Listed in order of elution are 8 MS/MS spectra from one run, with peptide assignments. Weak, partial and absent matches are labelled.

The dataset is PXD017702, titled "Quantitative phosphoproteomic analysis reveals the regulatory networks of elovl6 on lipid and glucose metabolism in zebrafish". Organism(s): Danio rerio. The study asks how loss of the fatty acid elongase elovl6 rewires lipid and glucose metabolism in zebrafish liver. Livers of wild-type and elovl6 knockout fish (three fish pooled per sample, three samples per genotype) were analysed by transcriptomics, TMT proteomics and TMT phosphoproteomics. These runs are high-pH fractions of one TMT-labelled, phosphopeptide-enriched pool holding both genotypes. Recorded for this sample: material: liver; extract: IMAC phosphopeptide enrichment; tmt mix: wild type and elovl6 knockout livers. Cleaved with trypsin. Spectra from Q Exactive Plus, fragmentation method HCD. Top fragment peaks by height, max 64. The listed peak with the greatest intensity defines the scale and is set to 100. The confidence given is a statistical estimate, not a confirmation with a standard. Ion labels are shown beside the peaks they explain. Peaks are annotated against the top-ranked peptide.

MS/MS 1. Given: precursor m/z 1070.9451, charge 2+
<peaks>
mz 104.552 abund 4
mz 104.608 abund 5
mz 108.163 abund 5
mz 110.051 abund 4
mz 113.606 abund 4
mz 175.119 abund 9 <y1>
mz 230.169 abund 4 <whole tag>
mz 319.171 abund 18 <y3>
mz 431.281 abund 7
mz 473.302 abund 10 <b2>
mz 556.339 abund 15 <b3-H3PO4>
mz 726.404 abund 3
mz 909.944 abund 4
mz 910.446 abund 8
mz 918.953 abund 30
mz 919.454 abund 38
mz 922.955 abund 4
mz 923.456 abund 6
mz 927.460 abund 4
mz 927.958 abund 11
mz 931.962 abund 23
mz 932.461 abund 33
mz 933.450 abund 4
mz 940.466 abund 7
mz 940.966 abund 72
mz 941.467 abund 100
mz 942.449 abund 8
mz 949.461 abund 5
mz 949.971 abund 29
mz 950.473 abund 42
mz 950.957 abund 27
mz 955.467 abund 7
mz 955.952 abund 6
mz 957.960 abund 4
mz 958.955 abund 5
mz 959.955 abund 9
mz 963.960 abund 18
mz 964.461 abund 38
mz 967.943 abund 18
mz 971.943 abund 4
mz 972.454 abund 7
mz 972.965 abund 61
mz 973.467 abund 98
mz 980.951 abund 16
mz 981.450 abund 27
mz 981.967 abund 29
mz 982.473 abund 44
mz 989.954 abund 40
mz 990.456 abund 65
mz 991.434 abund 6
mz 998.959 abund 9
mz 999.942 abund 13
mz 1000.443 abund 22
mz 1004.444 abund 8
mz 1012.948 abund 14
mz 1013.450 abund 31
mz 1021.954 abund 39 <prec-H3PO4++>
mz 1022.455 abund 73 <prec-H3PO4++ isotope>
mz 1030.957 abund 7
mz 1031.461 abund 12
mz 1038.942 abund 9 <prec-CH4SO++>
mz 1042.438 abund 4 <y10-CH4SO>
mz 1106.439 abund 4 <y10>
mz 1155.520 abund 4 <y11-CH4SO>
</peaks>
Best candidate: (+229.16)-SRT(+79.97)TS(+79.97)LSSSYSM(+15.99)EGSR (speculative, 10%); (+229.16)-SRT(+79.97)TSLSSSYS(+79.97)M(+15.99)EGSR (speculative, 10%); (+229.16)-S(+79.97)RTTS(+79.97)LSSSYSM(+15.99)EGSR (speculative, 5%); (+229.16)-SRT(+79.97)TSLSS(+79.97)SYSM(+15.99)EGSR (speculative, 5%)
Observed mass: 2139.876 Da

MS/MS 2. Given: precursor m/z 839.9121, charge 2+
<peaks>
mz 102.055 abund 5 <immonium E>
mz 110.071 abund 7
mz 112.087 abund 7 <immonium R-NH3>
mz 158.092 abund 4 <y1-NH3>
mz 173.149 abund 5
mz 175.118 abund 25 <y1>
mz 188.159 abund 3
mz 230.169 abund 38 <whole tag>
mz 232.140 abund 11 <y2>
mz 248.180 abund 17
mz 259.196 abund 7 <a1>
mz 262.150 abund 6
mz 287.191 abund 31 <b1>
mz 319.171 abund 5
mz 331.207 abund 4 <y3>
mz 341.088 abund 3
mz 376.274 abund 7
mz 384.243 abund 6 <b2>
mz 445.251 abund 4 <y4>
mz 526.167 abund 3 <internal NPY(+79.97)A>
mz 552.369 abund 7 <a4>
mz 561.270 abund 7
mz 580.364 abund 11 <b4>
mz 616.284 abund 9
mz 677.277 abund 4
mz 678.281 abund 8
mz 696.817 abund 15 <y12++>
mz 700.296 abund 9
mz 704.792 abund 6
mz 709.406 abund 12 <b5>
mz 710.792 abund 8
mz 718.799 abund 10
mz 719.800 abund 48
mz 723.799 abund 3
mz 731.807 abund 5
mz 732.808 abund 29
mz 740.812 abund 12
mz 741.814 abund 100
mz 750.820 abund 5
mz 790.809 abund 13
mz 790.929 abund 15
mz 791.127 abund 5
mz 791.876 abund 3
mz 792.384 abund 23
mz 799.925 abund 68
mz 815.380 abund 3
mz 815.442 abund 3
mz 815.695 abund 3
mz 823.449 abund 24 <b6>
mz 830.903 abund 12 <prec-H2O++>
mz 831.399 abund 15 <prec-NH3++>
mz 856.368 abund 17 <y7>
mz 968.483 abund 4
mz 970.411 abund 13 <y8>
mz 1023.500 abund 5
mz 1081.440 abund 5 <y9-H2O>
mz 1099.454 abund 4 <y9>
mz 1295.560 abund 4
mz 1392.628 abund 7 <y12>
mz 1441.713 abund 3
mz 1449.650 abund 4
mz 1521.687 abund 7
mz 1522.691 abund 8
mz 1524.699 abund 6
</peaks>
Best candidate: (+229.16)-GPPVENPY(+79.97)ANVGR (firm, 99%)
Calculated mass: 1677.8079 Da
Precursor error: +1.1 ppm
Bonds covered: 9 of 12
From protein: SH3 and multiple ankyrin repeat domains protein 3 isoform X1 (shank3b, A0AC58J9H9)
Position in protein: 952-964
Observed mass: 1677.810 Da

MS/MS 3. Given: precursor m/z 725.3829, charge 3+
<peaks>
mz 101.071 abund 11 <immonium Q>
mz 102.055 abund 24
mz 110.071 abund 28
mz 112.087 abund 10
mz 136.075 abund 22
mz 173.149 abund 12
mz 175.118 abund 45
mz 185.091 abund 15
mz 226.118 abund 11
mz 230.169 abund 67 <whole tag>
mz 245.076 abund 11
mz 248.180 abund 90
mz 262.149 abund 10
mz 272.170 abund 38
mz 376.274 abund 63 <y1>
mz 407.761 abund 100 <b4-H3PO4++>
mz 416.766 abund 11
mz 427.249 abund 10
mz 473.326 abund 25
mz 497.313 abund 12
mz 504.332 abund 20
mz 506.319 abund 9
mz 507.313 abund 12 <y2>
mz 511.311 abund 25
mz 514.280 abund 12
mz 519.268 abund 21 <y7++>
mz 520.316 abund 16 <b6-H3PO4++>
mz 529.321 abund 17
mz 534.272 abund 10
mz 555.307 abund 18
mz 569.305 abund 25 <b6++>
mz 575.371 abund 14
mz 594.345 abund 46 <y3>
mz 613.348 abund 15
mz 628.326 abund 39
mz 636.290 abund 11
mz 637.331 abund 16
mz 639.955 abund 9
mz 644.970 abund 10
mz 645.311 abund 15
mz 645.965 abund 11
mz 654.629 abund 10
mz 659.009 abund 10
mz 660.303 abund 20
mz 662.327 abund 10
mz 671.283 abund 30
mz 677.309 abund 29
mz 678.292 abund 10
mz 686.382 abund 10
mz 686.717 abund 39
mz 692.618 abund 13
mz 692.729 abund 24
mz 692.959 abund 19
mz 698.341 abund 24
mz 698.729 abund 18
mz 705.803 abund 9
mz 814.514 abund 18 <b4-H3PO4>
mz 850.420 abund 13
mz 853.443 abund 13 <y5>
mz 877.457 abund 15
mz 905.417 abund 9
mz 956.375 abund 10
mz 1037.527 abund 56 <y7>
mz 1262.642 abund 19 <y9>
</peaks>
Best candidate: (+229.16)-K(+229.16)ASS(+79.97)PQPSC(+57.02)VSMK(+229.16) (good, 90%); (+229.16)-K(+229.16)AS(+79.97)SPQPSC(+57.02)VSMK(+229.16) (speculative, 10%)
Calculated mass: 2173.1245 Da
Precursor error: +1.1 ppm
Bonds covered: 6 of 12
From protein: NACHT, LRR and PYD domains-containing protein 3 isoform X1 (LOC100333840, A0AB32T3Y6)
Observed mass: 2173.127 Da

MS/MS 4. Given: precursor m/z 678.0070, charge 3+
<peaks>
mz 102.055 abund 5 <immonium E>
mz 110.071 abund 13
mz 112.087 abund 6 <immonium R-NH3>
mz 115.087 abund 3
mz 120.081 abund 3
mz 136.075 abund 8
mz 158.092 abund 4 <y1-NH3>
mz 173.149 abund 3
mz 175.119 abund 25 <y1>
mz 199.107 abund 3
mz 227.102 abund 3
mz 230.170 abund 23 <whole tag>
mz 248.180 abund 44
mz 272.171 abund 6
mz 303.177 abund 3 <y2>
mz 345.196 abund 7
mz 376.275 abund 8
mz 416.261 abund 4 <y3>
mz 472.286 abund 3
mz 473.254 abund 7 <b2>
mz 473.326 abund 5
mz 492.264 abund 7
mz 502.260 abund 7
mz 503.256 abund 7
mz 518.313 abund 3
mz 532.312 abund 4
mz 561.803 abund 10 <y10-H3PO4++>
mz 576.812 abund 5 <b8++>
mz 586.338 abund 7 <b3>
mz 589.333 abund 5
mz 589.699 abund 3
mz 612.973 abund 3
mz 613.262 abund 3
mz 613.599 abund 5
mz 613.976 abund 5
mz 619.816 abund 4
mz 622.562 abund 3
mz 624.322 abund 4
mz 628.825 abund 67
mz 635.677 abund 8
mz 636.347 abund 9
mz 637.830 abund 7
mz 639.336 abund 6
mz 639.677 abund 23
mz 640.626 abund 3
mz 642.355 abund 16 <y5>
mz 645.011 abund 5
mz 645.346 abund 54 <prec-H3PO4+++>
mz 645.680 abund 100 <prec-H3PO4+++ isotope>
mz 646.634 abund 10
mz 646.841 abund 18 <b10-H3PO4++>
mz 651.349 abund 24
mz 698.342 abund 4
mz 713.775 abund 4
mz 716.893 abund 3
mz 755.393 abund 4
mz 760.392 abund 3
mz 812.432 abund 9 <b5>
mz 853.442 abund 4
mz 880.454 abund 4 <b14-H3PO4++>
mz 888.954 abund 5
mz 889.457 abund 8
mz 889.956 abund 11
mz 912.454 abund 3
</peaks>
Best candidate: (+229.16)-NELPEPSRAS(+79.97)PELQR (good, 95%)
Calculated mass: 2030.9989 Da
Precursor error: +0.1 ppm
Bonds covered: 8 of 14
From protein: Uncharacterized protein crybg2 isoform X1 (crybg2, A0A8M3AL91)
Position in protein: 1538-1552
Observed mass: 2030.999 Da

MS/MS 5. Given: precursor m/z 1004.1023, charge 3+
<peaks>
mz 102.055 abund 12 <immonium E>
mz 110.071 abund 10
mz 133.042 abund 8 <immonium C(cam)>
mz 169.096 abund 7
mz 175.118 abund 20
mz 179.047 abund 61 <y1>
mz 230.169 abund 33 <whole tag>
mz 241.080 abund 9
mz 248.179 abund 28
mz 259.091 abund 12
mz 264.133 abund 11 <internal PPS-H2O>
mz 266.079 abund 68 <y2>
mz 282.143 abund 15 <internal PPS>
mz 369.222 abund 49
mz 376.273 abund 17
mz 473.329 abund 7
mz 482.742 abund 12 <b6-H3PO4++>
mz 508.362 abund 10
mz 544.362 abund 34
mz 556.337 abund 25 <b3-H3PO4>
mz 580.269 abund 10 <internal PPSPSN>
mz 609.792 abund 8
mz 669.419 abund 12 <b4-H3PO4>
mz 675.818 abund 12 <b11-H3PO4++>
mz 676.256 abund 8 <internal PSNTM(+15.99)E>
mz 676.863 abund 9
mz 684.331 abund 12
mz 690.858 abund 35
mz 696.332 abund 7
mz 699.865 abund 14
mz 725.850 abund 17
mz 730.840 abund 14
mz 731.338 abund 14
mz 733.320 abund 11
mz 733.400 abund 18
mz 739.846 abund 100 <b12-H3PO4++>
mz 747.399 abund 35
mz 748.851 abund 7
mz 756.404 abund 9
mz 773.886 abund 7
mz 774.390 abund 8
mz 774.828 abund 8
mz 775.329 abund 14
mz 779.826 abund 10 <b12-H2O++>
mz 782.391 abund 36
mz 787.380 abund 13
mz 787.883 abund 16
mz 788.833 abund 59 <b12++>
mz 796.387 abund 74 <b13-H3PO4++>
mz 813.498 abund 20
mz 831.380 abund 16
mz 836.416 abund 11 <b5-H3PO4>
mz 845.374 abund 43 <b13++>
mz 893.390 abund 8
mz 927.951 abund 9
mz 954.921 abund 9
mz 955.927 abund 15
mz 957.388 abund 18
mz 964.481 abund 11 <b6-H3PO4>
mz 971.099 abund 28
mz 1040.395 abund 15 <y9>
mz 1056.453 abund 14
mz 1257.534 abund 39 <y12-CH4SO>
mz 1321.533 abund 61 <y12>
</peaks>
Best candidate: (+229.16)-S(+79.97)RTLS(+79.97)QGSQGGQLPPSPSNTM(+15.99)EVSC(+57.02) (tentative, 60%); (+229.16)-SRT(+79.97)LS(+79.97)QGSQGGQLPPSPSNTM(+15.99)EVSC(+57.02) (speculative, 25%)
From protein: Protein NDRG2 (ndrg2, Q5PR98)
Position in protein: 344-368
Observed mass: 3009.285 Da

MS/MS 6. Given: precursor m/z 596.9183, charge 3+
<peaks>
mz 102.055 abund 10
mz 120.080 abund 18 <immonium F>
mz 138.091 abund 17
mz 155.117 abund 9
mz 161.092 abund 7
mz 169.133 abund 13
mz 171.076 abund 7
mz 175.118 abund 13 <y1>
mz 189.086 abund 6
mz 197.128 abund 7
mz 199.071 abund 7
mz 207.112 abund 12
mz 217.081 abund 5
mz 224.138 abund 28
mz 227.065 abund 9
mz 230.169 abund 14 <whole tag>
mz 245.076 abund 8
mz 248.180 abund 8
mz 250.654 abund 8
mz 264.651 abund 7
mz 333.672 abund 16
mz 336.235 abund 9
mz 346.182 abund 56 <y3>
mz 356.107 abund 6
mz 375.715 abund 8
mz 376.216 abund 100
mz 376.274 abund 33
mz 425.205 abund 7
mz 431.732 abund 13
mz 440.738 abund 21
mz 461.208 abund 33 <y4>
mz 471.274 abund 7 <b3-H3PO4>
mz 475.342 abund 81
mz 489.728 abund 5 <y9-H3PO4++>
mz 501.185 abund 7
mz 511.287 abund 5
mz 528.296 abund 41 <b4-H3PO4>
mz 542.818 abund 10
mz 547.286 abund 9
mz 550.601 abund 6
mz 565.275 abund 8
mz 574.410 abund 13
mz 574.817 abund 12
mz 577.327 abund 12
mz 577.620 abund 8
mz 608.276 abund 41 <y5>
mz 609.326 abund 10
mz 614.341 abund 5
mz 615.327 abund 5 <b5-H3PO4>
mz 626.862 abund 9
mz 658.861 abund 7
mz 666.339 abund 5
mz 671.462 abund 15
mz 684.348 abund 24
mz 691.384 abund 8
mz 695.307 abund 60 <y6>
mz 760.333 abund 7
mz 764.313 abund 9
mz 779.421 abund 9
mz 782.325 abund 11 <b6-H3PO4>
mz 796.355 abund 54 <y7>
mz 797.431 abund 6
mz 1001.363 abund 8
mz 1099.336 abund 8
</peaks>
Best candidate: (+229.16)-TAS(+79.97)GSS(+79.97)ITSFDGNR (fair, 70%); (+229.16)-T(+79.97)ASGSS(+79.97)ITSFDGNR (speculative, 20%)
From protein: Protein NDRG1a isoform X1 (ndrg1a, A0AC58HZ95)
Position in protein: 327-340
Observed mass: 1787.733 Da

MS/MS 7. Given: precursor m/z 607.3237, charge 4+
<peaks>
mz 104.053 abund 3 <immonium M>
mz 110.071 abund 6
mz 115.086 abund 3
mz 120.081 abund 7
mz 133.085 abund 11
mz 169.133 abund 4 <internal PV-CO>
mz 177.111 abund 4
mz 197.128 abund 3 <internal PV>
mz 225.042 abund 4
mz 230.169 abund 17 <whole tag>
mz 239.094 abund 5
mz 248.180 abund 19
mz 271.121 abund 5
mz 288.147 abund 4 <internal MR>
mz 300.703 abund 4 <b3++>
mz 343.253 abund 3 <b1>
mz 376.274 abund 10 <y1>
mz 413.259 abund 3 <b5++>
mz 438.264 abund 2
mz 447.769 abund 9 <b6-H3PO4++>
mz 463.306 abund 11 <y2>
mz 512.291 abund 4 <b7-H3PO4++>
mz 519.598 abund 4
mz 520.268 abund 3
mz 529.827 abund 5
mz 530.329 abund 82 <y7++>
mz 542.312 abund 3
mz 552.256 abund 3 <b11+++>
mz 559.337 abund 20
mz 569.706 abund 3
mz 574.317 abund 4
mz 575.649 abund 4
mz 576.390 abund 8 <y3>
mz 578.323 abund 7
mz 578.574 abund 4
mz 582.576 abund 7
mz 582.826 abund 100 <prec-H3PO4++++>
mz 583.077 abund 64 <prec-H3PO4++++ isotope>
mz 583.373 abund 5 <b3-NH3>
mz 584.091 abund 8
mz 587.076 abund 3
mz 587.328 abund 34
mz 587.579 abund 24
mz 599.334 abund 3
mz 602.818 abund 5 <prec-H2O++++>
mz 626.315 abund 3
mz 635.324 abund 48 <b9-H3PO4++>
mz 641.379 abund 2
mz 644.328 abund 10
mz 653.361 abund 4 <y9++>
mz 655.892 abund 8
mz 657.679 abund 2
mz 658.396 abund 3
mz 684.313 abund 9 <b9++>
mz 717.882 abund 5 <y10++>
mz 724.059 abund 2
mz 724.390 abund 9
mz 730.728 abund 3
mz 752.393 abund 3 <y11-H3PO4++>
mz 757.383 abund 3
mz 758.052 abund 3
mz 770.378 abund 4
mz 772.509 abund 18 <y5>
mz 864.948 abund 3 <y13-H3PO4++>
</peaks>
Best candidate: (+229.16)-LTRPQS(+79.97)EMDMRPVLSK(+229.16) (firm, 99%)
Calculated mass: 2425.2628 Da
Precursor error: +1.2 ppm
Bonds covered: 10 of 15
From protein: Phosphatase and actin regulator 4 (phactr4a, A0AB13A991)
Position in protein: 347-362
Observed mass: 2425.266 Da

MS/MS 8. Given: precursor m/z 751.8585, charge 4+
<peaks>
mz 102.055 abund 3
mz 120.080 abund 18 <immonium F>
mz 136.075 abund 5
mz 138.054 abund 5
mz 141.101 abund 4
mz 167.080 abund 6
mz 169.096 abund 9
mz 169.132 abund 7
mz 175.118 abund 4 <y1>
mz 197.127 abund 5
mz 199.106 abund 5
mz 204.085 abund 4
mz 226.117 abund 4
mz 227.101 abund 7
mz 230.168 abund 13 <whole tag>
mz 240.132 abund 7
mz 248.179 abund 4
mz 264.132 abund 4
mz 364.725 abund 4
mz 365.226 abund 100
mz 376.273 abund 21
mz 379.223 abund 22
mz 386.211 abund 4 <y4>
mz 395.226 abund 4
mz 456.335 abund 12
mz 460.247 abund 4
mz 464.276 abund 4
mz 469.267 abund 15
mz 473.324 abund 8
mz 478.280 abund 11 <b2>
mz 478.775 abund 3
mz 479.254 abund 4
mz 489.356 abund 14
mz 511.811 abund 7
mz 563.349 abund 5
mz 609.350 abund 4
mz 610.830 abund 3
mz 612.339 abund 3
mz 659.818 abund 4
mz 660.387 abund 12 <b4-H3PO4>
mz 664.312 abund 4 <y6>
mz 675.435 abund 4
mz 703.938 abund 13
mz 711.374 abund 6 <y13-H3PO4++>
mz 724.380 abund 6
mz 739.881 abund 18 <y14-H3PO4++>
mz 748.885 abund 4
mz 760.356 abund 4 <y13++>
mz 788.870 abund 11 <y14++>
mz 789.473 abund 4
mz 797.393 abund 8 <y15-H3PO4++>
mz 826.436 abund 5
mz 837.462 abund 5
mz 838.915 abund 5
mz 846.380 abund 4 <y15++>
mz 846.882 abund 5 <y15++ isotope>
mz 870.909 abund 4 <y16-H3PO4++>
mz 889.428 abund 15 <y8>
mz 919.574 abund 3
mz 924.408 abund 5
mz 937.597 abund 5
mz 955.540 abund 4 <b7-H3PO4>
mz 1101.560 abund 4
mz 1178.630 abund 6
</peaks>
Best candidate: (+229.16)-TFLS(+79.97)PPTLM(+15.99)DGPPRLS(+79.97)PQFMGPGR (good, 90%)
Calculated mass: 3003.3992 Da
Precursor error: +1.9 ppm
Bonds covered: 8 of 23
From protein: CTAGE family member 5 precursor (mia2, A0AB13AB75)
Position in protein: 2383-2406
Observed mass: 3003.405 Da